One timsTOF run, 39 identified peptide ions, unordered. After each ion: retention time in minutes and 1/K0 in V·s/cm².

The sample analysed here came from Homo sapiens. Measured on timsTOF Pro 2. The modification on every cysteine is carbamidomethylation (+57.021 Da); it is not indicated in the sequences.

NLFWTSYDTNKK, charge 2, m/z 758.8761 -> 1/K0 1.041, RT 58.9 min
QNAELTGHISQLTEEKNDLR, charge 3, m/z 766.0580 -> 1/K0 1.047, RT 55.9 min
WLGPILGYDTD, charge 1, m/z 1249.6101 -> 1/K0 1.421, RT 93.0 min
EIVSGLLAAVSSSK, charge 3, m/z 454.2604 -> 1/K0 0.821, RT 80.9 min
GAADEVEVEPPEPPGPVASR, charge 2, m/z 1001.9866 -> 1/K0 1.185, RT 62.5 min
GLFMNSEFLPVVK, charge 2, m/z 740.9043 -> 1/K0 1.031, RT 90.3 min
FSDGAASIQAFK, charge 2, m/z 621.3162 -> 1/K0 0.953, RT 58.2 min
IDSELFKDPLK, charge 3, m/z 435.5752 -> 1/K0 0.845, RT 65.2 min
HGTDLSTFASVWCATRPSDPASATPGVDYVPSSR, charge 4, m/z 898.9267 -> 1/K0 1.046, RT 81.4 min
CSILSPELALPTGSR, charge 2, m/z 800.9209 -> 1/K0 1.073, RT 78.2 min
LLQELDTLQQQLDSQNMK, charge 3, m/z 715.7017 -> 1/K0 0.988, RT 83.4 min
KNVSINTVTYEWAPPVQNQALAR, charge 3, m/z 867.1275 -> 1/K0 0.985, RT 73.1 min
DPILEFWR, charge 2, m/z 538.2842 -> 1/K0 0.856, RT 86.6 min
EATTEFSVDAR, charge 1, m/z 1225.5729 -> 1/K0 1.422, RT 46.4 min
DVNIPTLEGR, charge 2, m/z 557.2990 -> 1/K0 0.878, RT 62.0 min
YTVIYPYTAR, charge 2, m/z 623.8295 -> 1/K0 0.955, RT 59.6 min
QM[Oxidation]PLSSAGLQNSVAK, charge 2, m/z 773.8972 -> 1/K0 1.090, RT 49.0 min
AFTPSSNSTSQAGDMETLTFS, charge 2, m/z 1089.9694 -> 1/K0 1.211, RT 79.1 min
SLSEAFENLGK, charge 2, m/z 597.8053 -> 1/K0 0.931, RT 64.4 min
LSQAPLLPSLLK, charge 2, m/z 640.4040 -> 1/K0 0.973, RT 82.1 min
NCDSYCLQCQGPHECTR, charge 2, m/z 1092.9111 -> 1/K0 1.198, RT 36.6 min
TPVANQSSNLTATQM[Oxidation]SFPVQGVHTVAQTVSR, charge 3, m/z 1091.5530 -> 1/K0 1.147, RT 69.1 min
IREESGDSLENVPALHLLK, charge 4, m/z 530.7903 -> 1/K0 0.879, RT 70.5 min
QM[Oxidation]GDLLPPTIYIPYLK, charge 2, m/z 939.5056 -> 1/K0 1.156, RT 97.2 min
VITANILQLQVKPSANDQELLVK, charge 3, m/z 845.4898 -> 1/K0 1.059, RT 82.7 min
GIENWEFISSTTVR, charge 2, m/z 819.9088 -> 1/K0 1.065, RT 78.6 min
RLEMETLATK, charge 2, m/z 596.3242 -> 1/K0 0.960, RT 43.2 min
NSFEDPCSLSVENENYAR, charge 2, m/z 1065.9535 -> 1/K0 1.196, RT 62.3 min
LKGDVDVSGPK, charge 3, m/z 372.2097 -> 1/K0 0.771, RT 30.0 min
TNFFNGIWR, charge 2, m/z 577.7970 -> 1/K0 0.896, RT 77.6 min
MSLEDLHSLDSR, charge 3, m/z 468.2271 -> 1/K0 0.835, RT 61.2 min
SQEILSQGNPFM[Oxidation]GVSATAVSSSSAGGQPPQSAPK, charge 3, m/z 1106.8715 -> 1/K0 1.285, RT 73.2 min
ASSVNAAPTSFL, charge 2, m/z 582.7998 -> 1/K0 0.892, RT 74.0 min
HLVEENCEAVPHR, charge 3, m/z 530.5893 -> 1/K0 0.878, RT 31.0 min
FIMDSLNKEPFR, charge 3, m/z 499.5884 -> 1/K0 0.793, RT 68.2 min
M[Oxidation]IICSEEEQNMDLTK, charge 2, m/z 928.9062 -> 1/K0 1.132, RT 57.0 min
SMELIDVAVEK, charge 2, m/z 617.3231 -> 1/K0 0.945, RT 70.1 min
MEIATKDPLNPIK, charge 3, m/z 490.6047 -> 1/K0 0.826, RT 59.2 min
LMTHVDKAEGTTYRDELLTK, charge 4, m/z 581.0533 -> 1/K0 0.911, RT 49.1 min